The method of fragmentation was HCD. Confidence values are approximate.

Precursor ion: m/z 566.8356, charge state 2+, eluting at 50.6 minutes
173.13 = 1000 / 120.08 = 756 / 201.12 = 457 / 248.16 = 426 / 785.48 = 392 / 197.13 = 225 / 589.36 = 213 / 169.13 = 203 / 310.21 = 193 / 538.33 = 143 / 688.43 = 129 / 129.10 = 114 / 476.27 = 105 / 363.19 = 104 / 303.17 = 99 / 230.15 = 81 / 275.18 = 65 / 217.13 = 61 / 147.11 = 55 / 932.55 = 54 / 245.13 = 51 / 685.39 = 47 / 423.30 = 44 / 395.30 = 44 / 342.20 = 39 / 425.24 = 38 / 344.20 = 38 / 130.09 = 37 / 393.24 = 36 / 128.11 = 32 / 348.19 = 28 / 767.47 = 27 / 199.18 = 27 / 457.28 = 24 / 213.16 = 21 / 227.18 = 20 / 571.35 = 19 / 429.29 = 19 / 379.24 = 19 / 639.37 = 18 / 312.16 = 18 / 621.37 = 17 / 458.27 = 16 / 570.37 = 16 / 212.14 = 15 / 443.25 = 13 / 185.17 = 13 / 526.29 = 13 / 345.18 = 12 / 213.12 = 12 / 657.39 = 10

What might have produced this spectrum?
SLFPVLIDTK [0.99]

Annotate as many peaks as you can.
| m/z | ion |
|---|---|
| 147.11 | y1 |
| 248.16 | y2 |
| 363.19 | y3 |
| 476.27 | y4 |
| 589.36 | y5 |
| 688.43 | y6 |
| 785.48 | y7 |
| 393.24 | y7^2+ |
| 932.55 | y8 |
| 201.12 | b2 |
| 348.19 | b3 |
| 657.39 | b6 |
| 129.10 | y1-H2O |
| 130.09 | y1-NH3 |
| 230.15 | y2-H2O |
| 345.18 | y3-H2O |
| 571.35 | y5-H2O |
| 767.47 | y7-H2O |
| 173.13 | a2 |
| 169.13 | internal-PV-CO |
| 185.17 | internal-VL-CO |
| 197.13 | internal-PV |
| 199.18 | internal-LI-CO |
| 213.16 | internal-VL |
| 217.13 | internal-FP-CO |
| 227.18 | internal-LI |
| 245.13 | internal-FP |
| 310.21 | internal-PVL |
| 342.20 | internal-LID |
| 344.20 | internal-FPV |
| 423.30 | internal-PVLI |
| 443.25 | internal-LIDT |
| 457.28 | internal-LFPV |
| 538.33 | internal-PVLID |
| 639.37 | internal-PVLIDT |
| 120.08 | immonium F |

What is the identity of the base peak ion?
The signal at m/z 173.13 corresponds to a2, namely the first 2 residues (SL), charge 1+, minus CO.

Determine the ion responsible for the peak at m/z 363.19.
m/z 363.19 = y3; the last 3 residues (DTK), charge 1+.